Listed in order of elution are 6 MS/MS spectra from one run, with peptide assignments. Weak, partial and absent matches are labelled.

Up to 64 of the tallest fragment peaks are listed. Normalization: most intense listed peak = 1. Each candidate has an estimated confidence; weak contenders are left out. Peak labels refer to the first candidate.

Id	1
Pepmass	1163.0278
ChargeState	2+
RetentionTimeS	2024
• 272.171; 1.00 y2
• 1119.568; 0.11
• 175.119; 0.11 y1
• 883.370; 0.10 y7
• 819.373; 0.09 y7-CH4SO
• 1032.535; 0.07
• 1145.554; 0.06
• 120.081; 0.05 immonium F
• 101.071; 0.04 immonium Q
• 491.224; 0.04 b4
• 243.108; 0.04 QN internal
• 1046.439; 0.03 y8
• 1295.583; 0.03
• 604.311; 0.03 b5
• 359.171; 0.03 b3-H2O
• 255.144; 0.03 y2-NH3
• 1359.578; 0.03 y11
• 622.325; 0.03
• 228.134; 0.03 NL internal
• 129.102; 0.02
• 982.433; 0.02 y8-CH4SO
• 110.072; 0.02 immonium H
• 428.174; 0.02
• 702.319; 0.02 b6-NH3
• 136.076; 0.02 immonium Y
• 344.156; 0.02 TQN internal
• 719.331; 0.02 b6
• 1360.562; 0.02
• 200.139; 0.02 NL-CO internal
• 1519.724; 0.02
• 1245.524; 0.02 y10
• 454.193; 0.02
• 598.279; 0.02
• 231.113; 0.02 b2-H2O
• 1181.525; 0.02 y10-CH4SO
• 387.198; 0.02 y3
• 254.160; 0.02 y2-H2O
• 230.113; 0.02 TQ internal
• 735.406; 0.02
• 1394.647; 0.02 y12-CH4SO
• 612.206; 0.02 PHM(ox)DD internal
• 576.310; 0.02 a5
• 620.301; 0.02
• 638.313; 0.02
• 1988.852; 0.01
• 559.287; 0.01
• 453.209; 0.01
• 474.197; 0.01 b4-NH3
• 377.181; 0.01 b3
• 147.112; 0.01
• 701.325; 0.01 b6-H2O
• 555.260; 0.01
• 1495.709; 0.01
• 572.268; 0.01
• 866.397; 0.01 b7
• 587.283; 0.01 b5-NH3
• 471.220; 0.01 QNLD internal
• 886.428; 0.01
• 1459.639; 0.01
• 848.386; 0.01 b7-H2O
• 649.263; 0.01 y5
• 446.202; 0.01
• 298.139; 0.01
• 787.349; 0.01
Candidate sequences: {"FTQNLDFVNAQYPHM(ox)DDPR selected as M+1": 0.90, "FTQNLDFVN(deam)AQYPHM(ox)DDPR": 0.05}
A deamidated peptide is hard to tell from a heavier isotope of the unmodified one.
Monoisotopic mass: 2323.0328 Da; Intensity explained: 76%; Measured neutral mass: 2324.041 Da (M+1 peak)

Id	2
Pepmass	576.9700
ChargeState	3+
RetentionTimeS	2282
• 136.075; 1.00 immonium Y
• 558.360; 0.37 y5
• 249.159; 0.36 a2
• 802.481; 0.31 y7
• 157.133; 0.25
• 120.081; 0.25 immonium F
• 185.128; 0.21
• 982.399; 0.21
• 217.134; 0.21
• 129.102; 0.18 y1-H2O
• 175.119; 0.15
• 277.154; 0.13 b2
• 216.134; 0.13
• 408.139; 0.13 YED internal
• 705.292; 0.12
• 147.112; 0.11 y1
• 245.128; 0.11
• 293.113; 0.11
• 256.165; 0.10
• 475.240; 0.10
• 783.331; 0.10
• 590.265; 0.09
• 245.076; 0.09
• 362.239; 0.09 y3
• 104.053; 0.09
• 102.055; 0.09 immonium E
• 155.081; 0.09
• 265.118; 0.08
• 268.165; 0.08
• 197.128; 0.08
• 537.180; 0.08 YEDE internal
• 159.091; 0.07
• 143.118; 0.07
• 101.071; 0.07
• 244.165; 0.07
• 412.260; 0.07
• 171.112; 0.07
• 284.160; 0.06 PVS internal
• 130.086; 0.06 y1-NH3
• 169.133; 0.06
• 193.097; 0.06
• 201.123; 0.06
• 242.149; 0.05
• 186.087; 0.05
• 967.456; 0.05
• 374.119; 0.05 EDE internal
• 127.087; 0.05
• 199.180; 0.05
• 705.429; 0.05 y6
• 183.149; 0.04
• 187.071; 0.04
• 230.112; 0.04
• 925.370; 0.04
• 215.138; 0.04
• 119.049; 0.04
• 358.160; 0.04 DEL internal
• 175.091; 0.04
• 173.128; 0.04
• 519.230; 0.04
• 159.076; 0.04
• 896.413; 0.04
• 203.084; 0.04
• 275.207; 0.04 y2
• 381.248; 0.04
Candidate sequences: {"YLYEDELPFPVSKK selected as M+1": 0.50, "YLYEDEIPFPVSKK selected as M+1": 0.50}
Leucine and isoleucine cannot be told apart here.
Measured neutral mass: 1727.888 Da (M+1 peak)

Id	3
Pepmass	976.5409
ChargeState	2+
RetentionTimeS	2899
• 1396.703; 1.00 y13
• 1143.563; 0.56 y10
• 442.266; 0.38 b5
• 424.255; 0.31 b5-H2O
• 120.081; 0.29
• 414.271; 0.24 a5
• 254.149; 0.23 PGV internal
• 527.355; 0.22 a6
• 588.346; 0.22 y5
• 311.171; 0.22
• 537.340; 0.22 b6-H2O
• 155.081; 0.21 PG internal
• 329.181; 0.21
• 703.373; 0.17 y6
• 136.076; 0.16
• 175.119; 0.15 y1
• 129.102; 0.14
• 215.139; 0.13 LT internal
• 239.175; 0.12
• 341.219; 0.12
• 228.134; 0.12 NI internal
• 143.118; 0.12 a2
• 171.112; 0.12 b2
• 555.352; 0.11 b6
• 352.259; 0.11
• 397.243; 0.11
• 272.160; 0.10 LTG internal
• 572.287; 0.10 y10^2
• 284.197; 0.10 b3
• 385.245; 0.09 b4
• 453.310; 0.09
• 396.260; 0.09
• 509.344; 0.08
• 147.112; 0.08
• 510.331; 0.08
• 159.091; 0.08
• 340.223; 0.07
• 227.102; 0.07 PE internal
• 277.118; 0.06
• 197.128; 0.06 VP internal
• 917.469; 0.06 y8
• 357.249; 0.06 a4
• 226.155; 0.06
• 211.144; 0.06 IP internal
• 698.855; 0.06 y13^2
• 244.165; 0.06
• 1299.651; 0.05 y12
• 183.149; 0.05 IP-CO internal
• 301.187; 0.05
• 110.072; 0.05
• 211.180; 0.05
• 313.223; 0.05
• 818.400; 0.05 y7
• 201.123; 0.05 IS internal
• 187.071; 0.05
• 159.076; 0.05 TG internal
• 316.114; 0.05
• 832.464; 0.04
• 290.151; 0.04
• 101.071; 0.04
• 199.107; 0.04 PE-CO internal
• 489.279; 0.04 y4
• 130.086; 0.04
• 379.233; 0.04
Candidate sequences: {"GILTGIPGVPEVDDVNISR selected as M+1": 0.90}
Monoisotopic mass: 1950.0422 Da; Intensity explained: 67%; Protein: phosphoribosylaminoimidazolesuccinocarboxamide synthase (PCOR1329_LOCUS62623, A0ABN9W398); Measured neutral mass: 1951.067 Da (M+1 peak)

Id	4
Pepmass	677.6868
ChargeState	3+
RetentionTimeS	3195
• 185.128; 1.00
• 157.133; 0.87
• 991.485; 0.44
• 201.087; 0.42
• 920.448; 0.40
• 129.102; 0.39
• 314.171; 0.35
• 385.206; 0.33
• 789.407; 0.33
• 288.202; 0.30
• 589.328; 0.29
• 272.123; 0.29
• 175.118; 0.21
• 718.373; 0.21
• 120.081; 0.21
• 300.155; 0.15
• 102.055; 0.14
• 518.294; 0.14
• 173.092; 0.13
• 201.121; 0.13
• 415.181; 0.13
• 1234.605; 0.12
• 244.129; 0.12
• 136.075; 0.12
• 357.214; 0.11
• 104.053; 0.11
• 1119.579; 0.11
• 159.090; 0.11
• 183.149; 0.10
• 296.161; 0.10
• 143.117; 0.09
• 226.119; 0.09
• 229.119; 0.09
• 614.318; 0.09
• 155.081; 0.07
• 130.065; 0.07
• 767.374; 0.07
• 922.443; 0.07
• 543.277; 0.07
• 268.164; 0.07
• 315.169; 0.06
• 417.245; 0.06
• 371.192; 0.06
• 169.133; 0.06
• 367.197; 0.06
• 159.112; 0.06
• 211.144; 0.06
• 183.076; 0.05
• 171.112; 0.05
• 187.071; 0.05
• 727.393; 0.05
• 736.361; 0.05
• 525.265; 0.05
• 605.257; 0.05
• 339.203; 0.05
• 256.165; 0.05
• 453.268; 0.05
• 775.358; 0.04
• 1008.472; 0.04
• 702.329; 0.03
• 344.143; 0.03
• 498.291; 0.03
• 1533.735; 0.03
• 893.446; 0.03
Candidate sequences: unidentified
Measured neutral mass: 2030.039 Da

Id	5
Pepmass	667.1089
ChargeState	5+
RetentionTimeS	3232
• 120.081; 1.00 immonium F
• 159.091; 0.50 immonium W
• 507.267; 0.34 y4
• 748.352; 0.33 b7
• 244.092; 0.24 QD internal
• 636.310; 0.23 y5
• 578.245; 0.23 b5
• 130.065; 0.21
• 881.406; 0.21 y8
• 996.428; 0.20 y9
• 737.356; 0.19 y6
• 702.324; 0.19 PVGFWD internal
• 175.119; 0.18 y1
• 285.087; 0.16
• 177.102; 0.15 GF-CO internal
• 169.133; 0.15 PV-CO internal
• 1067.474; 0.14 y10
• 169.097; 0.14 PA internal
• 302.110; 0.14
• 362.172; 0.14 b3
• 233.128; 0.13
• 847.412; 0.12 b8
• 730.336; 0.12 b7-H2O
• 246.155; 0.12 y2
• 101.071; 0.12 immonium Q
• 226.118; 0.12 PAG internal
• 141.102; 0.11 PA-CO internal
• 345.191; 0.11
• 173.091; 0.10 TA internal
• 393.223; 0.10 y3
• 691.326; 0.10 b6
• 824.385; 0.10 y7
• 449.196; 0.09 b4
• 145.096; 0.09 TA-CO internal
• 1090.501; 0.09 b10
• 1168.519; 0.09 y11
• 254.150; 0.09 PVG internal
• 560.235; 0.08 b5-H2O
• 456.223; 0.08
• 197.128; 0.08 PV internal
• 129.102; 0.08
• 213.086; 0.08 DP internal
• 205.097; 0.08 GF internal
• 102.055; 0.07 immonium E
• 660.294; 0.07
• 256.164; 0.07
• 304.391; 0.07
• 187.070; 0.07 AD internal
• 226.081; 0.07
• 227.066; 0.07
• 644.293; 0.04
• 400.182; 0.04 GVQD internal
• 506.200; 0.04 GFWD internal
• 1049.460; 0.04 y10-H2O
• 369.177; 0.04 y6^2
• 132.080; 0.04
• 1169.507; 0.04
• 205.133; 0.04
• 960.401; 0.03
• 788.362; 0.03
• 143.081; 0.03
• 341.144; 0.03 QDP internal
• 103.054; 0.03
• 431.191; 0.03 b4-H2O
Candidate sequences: {"AFE(me)SELGVQDPVGFWDPAGFTADGSTENFAR": 0.50}
Measured neutral mass: 3330.508 Da

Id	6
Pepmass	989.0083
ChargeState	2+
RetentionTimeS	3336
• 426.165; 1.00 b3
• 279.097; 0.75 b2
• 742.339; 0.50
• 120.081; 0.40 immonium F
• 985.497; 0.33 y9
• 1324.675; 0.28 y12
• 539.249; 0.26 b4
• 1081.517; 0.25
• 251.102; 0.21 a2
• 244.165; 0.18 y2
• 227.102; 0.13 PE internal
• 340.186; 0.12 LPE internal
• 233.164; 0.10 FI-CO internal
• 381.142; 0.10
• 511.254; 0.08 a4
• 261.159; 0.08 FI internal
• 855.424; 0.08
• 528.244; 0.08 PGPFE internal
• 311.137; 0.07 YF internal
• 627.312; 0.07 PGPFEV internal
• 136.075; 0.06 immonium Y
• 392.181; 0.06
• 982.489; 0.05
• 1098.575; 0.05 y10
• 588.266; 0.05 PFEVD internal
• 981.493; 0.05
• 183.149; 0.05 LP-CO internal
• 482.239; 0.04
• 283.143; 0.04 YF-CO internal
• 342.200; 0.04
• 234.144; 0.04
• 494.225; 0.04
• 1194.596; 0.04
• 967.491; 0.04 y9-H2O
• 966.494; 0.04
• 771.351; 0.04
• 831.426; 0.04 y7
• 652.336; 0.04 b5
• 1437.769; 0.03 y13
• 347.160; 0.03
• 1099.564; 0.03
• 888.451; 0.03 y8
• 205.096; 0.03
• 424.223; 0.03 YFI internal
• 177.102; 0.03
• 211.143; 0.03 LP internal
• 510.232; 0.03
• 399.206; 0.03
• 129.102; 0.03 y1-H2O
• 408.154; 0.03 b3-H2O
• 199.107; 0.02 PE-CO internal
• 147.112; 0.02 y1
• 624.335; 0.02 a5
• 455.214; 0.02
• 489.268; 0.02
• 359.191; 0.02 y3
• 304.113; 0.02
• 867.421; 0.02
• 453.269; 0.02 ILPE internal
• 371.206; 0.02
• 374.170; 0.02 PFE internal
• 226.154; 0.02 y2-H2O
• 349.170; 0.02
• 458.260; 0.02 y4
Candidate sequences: {"DYFILPELPGPFEVDPK selected as M+1": 0.99}
Monoisotopic mass: 1974.9979 Da; Intensity explained: 74%; Measured neutral mass: 1976.002 Da (M+1 peak)

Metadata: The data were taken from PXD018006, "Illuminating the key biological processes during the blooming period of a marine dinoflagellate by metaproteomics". Derived from Prorocentrum donghaiense. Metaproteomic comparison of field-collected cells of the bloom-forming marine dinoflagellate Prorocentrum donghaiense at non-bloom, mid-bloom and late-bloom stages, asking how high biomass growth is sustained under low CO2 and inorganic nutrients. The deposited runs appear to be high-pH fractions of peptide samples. The sample: material: cells (field phytoplankton); setting: coastal sea, dinoflagellate bloom area; extract: tryptic peptides, high-pH reversed-phase fraction. The protease here was trypsin. MS2 spectra: HCD, acquired on Q Exactive HF.